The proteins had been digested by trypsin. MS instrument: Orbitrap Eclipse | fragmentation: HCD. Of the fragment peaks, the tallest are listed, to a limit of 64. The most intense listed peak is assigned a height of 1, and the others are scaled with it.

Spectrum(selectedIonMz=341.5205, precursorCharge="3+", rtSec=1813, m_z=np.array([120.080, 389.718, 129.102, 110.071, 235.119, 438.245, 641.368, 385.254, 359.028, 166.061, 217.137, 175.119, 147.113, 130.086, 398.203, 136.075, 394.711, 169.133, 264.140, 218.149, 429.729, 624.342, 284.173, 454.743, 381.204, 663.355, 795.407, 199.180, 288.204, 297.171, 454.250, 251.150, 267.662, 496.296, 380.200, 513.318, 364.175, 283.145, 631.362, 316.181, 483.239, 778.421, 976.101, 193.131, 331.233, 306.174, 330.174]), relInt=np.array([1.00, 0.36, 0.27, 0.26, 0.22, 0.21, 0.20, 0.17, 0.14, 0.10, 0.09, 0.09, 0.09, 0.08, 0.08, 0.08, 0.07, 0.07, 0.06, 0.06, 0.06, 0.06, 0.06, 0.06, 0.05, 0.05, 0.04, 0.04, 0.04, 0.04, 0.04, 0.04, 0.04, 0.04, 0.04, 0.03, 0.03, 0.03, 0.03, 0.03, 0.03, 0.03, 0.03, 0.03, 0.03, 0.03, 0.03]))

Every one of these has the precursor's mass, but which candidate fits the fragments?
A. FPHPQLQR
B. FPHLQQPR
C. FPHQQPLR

C
Match counts for b and y ions: 5 for A, 5 for B and 9 for C.

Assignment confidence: very strong
Explained peaks: 110.071 immonium H; 120.080 immonium F; 175.119 y1; 193.131 y3^2+; 235.119 internal PH; 288.204 y2; 364.175 b3-H2O; 381.204 y6-NH3^2+; 385.254 y3; 389.718 y6^2+; 429.729 y7-NH3^2+; 438.245 y7^2+; 513.318 y4; 624.342 y5-NH3; 641.368 y5; 778.421 y6